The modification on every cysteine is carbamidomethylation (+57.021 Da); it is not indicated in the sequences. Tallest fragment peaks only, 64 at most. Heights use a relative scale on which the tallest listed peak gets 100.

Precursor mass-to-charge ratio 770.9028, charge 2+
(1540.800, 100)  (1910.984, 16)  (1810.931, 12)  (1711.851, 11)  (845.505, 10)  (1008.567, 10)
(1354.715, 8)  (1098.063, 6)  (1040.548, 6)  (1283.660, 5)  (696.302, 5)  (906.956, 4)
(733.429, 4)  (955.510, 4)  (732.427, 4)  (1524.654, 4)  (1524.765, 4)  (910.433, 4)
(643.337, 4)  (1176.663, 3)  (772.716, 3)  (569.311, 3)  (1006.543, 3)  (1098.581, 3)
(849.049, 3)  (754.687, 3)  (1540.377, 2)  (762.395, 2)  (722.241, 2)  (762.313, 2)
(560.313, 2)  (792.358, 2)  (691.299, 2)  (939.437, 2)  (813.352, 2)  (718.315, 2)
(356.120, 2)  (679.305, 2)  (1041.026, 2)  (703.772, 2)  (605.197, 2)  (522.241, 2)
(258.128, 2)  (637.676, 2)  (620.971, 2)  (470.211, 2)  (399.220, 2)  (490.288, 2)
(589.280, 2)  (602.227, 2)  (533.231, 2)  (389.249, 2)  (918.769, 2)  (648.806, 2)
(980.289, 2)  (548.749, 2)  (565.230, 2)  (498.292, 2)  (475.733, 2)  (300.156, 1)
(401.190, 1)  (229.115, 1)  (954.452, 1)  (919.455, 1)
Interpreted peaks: 389.249 [y2 +K(hib)R], 732.427 [y5 +ELT], 845.505 [y6 +L], 1008.567 [y7 +Y], 1283.660 [y9 +M(ox)Q], 1354.715 [y10 +A], 533.231 [b5], 696.302 [b6 +Y], 792.358 [b7-NH3], 762.395 [parent-NH3++], 1540.800 [parent]
Proposed sequence: SVAM(ox)QYLELTK(hib)R
Confidence in the match: 90%
PTMs: oxidation on M4 and hydroxyisobutyrylation on K11
Theoretical neutral mass: 1539.7967 Da
Precursor error: -3.7 ppm
Organism: Mus musculus
Order not fixed by the main ion series: S1-V2, M4-Q5, E8-T10, K11-R12

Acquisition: This sample is of Mus musculus origin. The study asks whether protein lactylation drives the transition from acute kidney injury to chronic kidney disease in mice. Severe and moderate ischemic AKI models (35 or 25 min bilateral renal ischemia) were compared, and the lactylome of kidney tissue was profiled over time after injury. The sample: material: kidney. Proteolysis was carried out with trypsin. The experiment used timsTOF Pro as its mass spectrometer. Fragment peaks have been charge-reduced to 1+ wherever their charge could be determined.